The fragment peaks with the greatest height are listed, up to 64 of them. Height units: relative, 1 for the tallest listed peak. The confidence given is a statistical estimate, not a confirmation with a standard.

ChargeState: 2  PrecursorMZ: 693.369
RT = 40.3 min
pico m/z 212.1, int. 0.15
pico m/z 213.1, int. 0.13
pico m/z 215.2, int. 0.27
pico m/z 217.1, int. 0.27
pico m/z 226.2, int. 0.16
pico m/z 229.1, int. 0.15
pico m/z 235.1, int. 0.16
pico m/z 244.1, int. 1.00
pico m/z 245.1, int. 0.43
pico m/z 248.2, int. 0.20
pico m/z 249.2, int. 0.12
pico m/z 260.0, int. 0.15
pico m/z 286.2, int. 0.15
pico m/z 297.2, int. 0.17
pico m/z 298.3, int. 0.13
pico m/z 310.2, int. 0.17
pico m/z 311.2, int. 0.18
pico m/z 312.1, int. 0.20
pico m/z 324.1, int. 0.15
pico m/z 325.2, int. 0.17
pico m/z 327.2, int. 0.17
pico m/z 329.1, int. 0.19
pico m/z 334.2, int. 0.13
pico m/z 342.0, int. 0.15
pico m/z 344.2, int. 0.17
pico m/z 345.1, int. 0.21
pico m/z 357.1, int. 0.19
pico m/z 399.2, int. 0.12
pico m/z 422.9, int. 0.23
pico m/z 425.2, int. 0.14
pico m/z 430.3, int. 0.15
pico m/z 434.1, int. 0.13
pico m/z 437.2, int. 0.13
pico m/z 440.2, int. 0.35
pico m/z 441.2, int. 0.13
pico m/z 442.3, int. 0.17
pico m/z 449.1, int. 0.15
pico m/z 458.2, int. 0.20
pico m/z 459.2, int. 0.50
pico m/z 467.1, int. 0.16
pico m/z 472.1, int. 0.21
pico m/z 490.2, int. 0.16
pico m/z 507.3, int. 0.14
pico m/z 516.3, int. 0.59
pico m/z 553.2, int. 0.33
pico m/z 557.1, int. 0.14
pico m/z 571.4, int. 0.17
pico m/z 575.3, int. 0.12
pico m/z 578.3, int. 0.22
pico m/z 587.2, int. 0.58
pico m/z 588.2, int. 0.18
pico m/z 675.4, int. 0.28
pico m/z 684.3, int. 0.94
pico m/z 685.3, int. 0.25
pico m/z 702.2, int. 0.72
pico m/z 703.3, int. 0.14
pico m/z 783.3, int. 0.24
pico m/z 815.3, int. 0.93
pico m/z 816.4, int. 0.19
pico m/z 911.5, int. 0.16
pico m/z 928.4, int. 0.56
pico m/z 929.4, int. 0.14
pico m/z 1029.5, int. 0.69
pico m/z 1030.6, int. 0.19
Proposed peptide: GDALTLIDAGPNTK (prob. 99%)
Modified residues: none
Elemental formula: C59H100N16O22
Calculated mass: 1384.7198 Da
Share of listed intensity explained: 47%
Protein's organism: Bacillus subtilis
Precursor neutral mass: 1384.723 Da
Residues the ladder does not order: G1-A3, P11-N12, T13-K14
Ion assignments:
ion	m/z
b3	244.1
y2	248.2
a4	329.1
y3-17	345.1
b4	357.1
b5	458.2
y4	459.2
y5	516.3
b6-18	553.2
y6	587.2
y6 iso1	588.2
y7	702.2
y7 iso1	703.3
y8	815.3
y8 iso1	816.4
y9	928.4
y9 iso1	929.4
y10	1029.5
y10 iso1	1030.6

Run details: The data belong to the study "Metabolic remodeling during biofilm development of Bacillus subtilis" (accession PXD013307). Taxon: Bacillus subtilis subsp. subtilis NCIB 3610 = ATCC 6051 = DSM 10. The sample: strain: NCIB 3610; material: pellicle biofilm cells; time: 28 h. The peptides result from digestion with trypsin. Fragmentation mode: HCD. Fragment masses are of low resolution, good to about 0.5 m/z.